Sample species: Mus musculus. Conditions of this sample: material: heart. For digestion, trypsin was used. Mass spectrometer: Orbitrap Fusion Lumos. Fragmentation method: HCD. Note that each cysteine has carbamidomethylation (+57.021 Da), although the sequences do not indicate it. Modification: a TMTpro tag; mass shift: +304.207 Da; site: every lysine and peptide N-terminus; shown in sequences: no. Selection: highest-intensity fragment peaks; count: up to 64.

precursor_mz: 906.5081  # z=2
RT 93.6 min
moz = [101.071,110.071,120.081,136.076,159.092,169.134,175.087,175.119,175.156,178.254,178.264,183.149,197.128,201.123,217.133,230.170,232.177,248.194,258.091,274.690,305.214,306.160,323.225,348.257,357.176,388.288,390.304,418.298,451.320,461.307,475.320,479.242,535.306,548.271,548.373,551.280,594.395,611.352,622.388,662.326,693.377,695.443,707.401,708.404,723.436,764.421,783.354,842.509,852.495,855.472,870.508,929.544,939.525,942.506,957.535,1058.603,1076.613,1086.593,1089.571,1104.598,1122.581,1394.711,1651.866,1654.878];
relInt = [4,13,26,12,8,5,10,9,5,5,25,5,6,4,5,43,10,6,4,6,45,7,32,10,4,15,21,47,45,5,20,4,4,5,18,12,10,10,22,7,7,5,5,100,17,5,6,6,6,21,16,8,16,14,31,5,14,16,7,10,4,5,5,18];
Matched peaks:
708.404 y3
418.298 b1
305.214 tag ion
451.320 y1
957.535 b6
120.081 Imm-F
622.388 b3
855.472 y4
390.304 a1
475.320 b2
723.436 b4
1086.593 b7-H2O
939.525 b6-H2O
870.508 b5
1076.613 a7
942.506 y5
594.395 a3
1104.598 b7
611.352 y2
929.544 a6
1089.571 y6
852.495 b5-H2O
842.509 a5
1394.711 y9
695.443 a4
258.091 internal-PC
Candidate sequences:
1. LGFTFSFPCK (99%)
Elemental formula: C74[13C]14H132N14[15N]4O20S | Observed mass: 1811.002 Da | Specificity: one end was not made by the enzyme | Stretches of unproven order: none